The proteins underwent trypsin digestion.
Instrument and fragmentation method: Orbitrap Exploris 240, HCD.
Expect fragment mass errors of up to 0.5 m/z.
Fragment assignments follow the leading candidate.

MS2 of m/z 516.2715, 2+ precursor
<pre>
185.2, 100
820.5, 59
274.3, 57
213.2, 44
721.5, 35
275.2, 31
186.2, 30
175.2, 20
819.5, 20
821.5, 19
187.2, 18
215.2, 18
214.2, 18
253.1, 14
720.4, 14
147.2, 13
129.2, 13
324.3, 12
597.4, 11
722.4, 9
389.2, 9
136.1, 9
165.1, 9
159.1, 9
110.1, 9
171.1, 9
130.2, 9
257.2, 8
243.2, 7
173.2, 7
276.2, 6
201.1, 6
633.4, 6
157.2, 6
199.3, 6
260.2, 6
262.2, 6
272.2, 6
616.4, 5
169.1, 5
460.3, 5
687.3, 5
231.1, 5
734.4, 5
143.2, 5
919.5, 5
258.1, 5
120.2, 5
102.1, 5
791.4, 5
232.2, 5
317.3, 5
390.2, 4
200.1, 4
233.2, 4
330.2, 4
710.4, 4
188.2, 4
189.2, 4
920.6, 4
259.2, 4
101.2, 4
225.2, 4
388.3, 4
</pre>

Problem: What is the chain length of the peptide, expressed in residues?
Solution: The peptide has 9 residues.

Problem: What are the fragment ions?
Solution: 185.2: a2, 274.3: y2, 213.2: b2, 175.2: y1, 819.5: y7, 720.4: y6, 389.2: y3, 257.2: y2-NH3, 633.4: y5, 157.2: y1-H2O, 616.4: y5-NH3, 317.3: y5²⁺

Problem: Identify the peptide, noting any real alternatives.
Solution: LVVSEDDVR (prob. 0.99)